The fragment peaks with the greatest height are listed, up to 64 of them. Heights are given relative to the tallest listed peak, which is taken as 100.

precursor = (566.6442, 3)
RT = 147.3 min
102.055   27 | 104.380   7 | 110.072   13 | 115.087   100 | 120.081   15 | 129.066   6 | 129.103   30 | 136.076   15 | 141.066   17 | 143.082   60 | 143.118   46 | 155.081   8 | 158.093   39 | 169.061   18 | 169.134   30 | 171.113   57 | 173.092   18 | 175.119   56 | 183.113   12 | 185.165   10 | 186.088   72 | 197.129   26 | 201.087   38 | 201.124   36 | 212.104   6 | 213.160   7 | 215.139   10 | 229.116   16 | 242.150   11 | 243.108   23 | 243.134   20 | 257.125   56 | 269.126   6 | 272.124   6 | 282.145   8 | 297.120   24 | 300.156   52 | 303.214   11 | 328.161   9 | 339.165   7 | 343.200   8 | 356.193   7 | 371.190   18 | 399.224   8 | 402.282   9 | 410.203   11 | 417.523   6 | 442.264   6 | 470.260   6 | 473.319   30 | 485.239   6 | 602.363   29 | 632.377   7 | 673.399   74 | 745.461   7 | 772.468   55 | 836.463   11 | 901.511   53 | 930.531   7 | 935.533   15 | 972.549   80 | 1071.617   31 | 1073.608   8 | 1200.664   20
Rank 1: AANAGLEVAEVAEAVKR (prob. 0.99)
Mods: none; Elemental formula: C72H124N22O25; Precursor error: -0.0 ppm; Explained intensity: 77%; Bonds covered: 14 of 16; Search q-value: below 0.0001; Protein's organism: Bordetella bronchiseptica; Measured neutral mass: 1696.911 Da; Residues the ladder does not order: G5-L6
Fragment assignments: {"a(2)": 115.087, "y(9)": 972.549, "y(6)": 673.399, "AN internal": 186.088, "b(2)": 143.082, "GL internal": 171.113, "y(1)": 175.119, "b(3)": 257.125, "y(7)": 772.468, "y(8)": 901.511, "GLE internal": 300.156, "GL-CO internal": 143.118, "y(1)-NH3": 158.093, "AE internal": 201.087, "EV-CO internal": 201.124, "y(10)": 1071.617, "y(4)": 473.319, "y(5)": 602.363, "Imm-E": 102.055, "NAG internal": 243.108, "LE internal": 243.134, "y(11)": 1200.664, "AGLE internal": 371.190, "AE-CO internal": 173.092, "EV internal": 229.116, "AGL internal": 242.150, "y(2)": 303.214, "LE-CO internal": 215.139, "b(4)": 328.161, "y(3)": 402.282, "GLEV internal": 399.224, "GLE-H2O internal": 282.145, "NAGL internal": 356.193, "AG internal": 129.066, "AEA internal": 272.124}

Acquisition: Sample origin: Bordetella bronchiseptica. Experimental condition: material: cells; medium: Stainer-Scholte medium. The proteins were cleaved with trypsin. The spectra were recorded on Q Exactive.